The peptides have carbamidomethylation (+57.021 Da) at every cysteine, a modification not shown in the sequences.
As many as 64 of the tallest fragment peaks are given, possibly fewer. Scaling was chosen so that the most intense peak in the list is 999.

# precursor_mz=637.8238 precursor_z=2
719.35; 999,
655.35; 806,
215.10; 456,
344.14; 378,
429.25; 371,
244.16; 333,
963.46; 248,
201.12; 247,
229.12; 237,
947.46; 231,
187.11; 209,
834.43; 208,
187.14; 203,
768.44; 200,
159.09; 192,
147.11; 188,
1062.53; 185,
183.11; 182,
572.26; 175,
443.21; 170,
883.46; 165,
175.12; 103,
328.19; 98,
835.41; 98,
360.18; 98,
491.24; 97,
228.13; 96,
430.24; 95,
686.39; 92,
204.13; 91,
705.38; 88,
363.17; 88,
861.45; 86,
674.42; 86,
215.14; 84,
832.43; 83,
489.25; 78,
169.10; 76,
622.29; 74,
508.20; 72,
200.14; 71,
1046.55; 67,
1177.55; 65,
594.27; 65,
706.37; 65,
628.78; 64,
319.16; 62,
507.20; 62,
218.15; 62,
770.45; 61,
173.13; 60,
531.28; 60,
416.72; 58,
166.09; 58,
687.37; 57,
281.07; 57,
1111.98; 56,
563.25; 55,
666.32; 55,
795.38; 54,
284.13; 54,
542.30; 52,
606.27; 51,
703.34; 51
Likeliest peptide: VDLDLPTM[+15.9949]QAR
Confidence in the match: almost certain
Modified residues: oxidation on M8; Theoretical neutral mass: 1273.6336 Da; Error: -0.5 ppm; Share of listed intensity explained: 43%; Backbone bonds with an ion: 6 of 10; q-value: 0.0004; Protein: Dihydrolipoyl dehydrogenase (B9G79_05640, A0A1Z3N6K9); Protein's organism: Bdellovibrio bacteriovorus; Neutral mass: 1273.633 Da; Residues the ladder does not order: V1-D2, T7-A10
Ion assignments:
- y1, 175.12
- a2, 187.11
- b2, 215.10
- b3, 328.19
- int. DLD, 344.14
- y6++, 360.18
- y7++, 416.72
- b4, 443.21
- y5, 622.29
- y6-CH4SO, 655.35
- y6, 719.35
- y7-CH4SO, 768.44
- y7, 832.43
- y8-CH4SO, 883.46
- y8, 947.46

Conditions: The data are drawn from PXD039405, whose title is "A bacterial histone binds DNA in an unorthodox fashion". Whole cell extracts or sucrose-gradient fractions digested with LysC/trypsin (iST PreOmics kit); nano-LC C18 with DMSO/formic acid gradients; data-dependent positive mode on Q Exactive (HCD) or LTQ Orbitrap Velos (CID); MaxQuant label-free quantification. Sample conditions: organism: Bdellovibrio bacteriovorus; material: cells; extract: whole cell extract; method: Q Exactive, HCD, 120 min gradient. Proteins were digested with trypsin. Fragment ions were generated by HCD.